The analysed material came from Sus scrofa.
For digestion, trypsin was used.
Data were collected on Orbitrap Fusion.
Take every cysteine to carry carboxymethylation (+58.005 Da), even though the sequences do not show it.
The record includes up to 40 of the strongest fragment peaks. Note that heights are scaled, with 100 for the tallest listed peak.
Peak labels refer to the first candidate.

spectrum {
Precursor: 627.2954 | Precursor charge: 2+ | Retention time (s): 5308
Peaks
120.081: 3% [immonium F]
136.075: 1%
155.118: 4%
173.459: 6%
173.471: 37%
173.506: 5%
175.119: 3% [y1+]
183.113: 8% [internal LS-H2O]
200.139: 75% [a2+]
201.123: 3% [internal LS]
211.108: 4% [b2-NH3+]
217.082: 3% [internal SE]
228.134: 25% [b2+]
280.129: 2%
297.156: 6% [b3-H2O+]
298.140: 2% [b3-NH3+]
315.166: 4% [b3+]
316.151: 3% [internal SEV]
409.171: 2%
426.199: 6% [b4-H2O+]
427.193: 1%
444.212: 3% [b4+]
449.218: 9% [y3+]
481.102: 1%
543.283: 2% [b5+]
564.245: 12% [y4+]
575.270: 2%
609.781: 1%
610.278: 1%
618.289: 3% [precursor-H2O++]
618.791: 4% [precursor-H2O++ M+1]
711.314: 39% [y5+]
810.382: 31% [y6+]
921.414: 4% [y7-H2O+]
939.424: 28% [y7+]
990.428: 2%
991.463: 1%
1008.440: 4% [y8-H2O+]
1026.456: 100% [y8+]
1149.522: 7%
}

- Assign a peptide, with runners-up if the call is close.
  NLSEVFDCIR (0.99)

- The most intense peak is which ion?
  m/z: 1026.456 | Ion: y8+ | Description: the last 8 residues (SEVFDCIR), charge 1+

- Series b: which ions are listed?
  b2, b3, b4 and b5.

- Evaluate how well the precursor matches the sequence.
  The calculated value is m/z 627.2952, and the resulting error is +0.4 ppm.